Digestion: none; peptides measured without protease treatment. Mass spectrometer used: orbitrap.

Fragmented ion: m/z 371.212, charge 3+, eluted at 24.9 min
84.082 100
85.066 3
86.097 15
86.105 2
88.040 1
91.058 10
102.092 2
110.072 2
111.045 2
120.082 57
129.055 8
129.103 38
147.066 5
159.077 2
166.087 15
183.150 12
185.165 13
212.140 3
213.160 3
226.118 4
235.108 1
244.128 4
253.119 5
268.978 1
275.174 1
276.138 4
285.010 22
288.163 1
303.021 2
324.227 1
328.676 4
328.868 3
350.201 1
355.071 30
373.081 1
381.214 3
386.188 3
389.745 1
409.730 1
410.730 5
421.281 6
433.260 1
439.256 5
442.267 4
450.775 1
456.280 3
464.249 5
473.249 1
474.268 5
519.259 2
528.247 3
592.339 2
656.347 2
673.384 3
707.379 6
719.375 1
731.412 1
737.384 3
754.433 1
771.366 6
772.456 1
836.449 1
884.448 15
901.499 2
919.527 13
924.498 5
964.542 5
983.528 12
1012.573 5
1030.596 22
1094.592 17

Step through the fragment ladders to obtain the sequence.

The neutral mass calculated from the precursor m/z 371.212 and charge 3+ is 1110.614 Da.

The y-ion series, read from the C-terminus, with a start of 19.018 (water plus a proton):
y1 166.087: +147.069 = F
y2 253.119: +87.032 = S
y3 381.214: +128.095 = K
y4 528.247: +147.033 = M(+15.99)
y5 656.347: +128.100 = K
y6 771.366: +115.019 = D
y7 884.448: +113.082 = L/I
y8 983.528: +99.080 = V
MH+ minus the last y ion: 128.09 = K

b ions read from the N-terminal end; the starting point is a proton (1.007):
b 456.280: +455.273 = an unresolved gap
b 731.412: +275.132 = a gap that fits F + Q, or K + M(+15.99) (order open)
From the end of the b ladder to the whole peptide (MH+, less water): 362.20 = an unresolved gap

The peptide comes out as KVLDKM[Oxidation]KSF, calculated mass 1110.611 Da. The ladders do not distinguish L from I.

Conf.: 99%
Explained peaks: 84.082 -> imm K-NH3; 120.082 -> imm F; 166.087 -> y1; 884.448 -> y7; 86.097 -> imm L/I; 919.527 -> y8-CH4SO; 983.528 -> y8; 771.366 -> y6; 439.256 -> b4-NH3; 464.249 -> y4-CH4SO; 253.119 -> y2; 328.676 -> y5++; 381.214 -> y3; 528.247 -> y4; 386.188 -> y6++; 456.280 -> b4; 656.347 -> y5; 519.259 -> int DKM[Oxidation]K; 731.412 -> b6; 324.227 -> b3-NH3; 235.108 -> y2-H2O; 88.040 -> imm D